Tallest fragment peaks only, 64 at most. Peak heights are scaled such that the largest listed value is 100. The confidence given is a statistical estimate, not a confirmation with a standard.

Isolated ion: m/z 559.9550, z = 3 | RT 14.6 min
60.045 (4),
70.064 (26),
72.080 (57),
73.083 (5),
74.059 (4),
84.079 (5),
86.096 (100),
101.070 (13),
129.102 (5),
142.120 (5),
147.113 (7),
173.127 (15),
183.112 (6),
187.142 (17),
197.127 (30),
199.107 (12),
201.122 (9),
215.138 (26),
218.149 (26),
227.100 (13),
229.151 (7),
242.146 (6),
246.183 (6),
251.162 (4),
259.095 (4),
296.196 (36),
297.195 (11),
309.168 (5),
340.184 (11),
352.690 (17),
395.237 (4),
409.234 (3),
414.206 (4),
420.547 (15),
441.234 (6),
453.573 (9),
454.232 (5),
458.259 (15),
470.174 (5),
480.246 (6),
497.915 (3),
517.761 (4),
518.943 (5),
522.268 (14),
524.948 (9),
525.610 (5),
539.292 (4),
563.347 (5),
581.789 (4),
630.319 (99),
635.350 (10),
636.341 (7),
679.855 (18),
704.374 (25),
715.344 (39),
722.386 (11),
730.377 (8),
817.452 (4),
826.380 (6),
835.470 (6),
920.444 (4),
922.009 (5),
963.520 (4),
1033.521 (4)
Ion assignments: [(147.113, "y1"), (74.059, "y1^2"), (246.183, "y2"), (458.259, "y4"), (715.344, "y6"), (522.268, "b5"), (635.350, "b6"), (722.386, "b7"), (835.470, "b8"), (963.520, "b9"), (129.102, "y1-H2O"), (229.151, "y2-NH3"), (441.234, "y4-NH3"), (826.380, "y7-NH3"), (309.168, "b6-H2O^2"), (704.374, "b7-H2O"), (352.690, "b7-H2O^2"), (817.452, "b8-H2O"), (409.234, "b8-H2O^2"), (173.127, "internal IS-CO"), (183.112, "internal IS-H2O"), (201.122, "internal IS"), (60.045, "imm. S"), (70.064, "imm. P"), (72.080, "imm. V"), (84.079, "imm. K-NH3"), (86.096, "imm. L/I"), (101.070, "imm. Q"), (73.083, "imm. V+i")]
Call: HLGDVISIQPC(cam)PDVK [99%]
Elemental formula: C73H120N20O23S
Calculated mass: 1676.8556 Da
Error: -7.4 ppm
Peptide ends: one end was not made by the enzyme

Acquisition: The sample analysed here came from Sus scrofa domesticus. Recorded for this sample: strain: Large White x Landrace crossbred sows; time: day 6 after onset of estrus or insemination; method: Agilent 6550 Q-TOF, reversed-phase C18, positive ESI, auto MS/MS. Enzymatic digestion was performed using trypsin. The data were collected using CID fragmentation.